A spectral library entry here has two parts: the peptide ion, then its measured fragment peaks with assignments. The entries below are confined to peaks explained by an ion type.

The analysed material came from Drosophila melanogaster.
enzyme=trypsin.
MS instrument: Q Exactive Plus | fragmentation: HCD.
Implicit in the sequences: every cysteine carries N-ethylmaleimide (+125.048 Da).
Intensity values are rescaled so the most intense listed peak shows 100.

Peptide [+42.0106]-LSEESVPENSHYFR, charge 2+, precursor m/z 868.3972
128.107  6 a_1+; 175.119  10 y_1+; 197.129  3 int VP; 199.072  2 int SE-H2O; 217.082  2 int SE;
225.123  19 b_2-H2O+; 243.134  4 b_2+; 259.093  3 int EE; 328.114  3 int SEE-H2O; 346.125  3 int SEE;
354.166  9 b_3-H2O+; 372.177  6 b_3+; 485.252  2 y_3+; 501.220  10 b_4+; 525.244  12 y_8++;
570.241  20 b_5-H2O+; 574.778  2 y_9++; 588.253  8 b_5+; 669.309  7 b_6-H2O+; 823.385  3 y_6+;
859.390  5 prec-H2O++; 1031.474  2 y_8-H2O+; 1032.459  4 y_8-NH3+; 1049.480  100 y_8+; 1148.547  6 y_9+;
1235.578  11 y_10+; 1364.625  4 y_11+; 1493.673  3 y_12+; 1580.703  3 y_13+
P(correct): 0.90